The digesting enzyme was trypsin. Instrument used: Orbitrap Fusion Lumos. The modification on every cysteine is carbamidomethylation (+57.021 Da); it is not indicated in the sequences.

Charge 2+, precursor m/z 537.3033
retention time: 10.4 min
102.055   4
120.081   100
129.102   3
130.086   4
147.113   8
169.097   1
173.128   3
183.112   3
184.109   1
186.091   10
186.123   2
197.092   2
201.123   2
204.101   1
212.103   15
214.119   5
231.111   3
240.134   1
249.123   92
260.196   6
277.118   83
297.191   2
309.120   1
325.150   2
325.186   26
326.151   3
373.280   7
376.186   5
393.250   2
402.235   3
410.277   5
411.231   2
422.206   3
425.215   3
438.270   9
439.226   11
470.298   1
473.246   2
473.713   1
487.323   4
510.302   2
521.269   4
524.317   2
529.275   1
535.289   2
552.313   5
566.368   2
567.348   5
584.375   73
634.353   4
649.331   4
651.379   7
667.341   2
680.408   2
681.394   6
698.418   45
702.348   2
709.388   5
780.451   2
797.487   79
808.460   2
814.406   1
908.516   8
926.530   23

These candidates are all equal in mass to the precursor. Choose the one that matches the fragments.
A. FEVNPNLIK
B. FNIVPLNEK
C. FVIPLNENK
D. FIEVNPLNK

Candidate A: FEVNPNLIK. Counting the matched b and y ions gives 11 for A, 2 for B, 2 for C and 2 for D.

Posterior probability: 99%
Marked peaks:
y1 +K: 147.11
y2 +I: 260.20
y3 +L: 373.28
y4 +N: 487.32
y5 +P: 584.38
y6 +N: 698.42
y7 +V: 797.49
y8 +E: 926.53
b2 +FE: 277.12
b3 +V: 376.19
b7: 814.41
y1-H2O: 129.10
y1-NH3: 130.09
y4-NH3: 470.30
y5-NH3: 567.35
y6-NH3: 681.39
y8-H2O: 908.52
a2: 249.12
int. NP-CO: 184.11
int. VN-CO: 186.12
int. NP: 212.10
int. VN: 214.12
int. PNL: 325.19
int. VNPN: 425.22
int. PNLI: 438.27
int. NPNL: 439.23
Imm-E: 102.06
Imm-F: 120.08